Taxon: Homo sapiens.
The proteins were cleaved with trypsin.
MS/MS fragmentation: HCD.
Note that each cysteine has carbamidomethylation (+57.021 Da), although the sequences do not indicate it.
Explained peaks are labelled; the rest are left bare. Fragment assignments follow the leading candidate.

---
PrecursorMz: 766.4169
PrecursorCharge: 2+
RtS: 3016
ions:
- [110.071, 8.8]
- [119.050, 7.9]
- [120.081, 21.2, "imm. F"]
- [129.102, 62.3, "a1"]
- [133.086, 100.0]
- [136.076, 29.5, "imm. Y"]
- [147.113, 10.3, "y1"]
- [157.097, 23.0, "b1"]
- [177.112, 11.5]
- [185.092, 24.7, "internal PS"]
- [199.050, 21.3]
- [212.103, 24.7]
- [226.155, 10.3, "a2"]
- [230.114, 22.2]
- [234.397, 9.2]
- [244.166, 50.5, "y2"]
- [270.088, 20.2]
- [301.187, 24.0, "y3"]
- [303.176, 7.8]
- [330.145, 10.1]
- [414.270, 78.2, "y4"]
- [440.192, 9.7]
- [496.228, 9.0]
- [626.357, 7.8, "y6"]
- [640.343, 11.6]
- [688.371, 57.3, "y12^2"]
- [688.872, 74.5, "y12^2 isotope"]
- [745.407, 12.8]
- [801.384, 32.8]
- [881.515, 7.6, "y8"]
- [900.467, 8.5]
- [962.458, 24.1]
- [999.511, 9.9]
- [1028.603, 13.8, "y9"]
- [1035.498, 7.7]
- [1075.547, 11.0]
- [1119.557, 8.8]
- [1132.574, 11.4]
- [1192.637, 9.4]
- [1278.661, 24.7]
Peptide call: (+43.01)-LPSYFVRPDLGPK
Confidence: very high
Not ruled out: none
PTMs: carbamylation on the N-terminus
Theoretical neutral mass: 1530.8195 Da
Bond coverage: 8 of 12
From protein: Lysine-specific demethylase 3B (KDM3B, Q7LBC6)
Neutral mass: 1530.819 Da
Stretches of unproven order: P2-Y4, V6-R7, P8-D9